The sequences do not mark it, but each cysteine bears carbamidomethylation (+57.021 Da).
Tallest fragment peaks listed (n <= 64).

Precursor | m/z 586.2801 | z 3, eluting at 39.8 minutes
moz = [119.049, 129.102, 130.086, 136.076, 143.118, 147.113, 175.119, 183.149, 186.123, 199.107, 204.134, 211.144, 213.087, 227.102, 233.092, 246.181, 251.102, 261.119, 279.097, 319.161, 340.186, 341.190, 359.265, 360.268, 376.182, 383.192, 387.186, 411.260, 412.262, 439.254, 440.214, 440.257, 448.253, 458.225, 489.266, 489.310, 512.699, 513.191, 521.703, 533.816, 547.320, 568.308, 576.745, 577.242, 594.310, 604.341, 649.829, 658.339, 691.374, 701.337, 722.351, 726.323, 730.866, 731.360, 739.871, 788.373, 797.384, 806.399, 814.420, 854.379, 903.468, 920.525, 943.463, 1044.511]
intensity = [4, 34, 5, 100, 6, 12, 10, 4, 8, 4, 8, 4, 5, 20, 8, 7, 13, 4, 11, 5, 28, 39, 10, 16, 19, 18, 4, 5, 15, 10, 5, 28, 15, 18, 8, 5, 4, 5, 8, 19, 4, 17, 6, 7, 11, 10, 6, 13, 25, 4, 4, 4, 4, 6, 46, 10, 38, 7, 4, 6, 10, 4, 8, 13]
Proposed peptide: YDYQRQPDSGVSSVR (high)
Monoisotopic mass: 1755.8176 Da
Precursor mass error: +0.5 ppm
Intensity explained: 42%
From protein: Dolichyl-diphosphooligosaccharide--protein glycosyltransferase subunit 1 (RPN1, A0AAA9TFB6)
Taxon: Bos taurus
Measured neutral mass: 1755.818 Da
Order taken from the database: S12-V14
Peak assignments:
136.076  imm(Y)
175.119  y1
213.087  internal PD
251.102  a2
279.097  b2
448.253  y4
547.320  y5
594.310  y11++
604.341  y6
649.829  y12-NH3++
658.339  y12++
691.374  y7
726.323  b5
730.866  y13-H2O++
731.360  y13-NH3++
739.871  y13++
788.373  y14-H2O++
797.384  y14++
806.399  y8
854.379  b6

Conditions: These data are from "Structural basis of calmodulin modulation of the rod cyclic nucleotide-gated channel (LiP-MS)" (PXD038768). The sample is from Bos taurus. The sample: material: rod outer segment membranes. Protein cleavage by trypsin. Acquisition details: instrument Orbitrap Exploris 480, fragmentation HCD.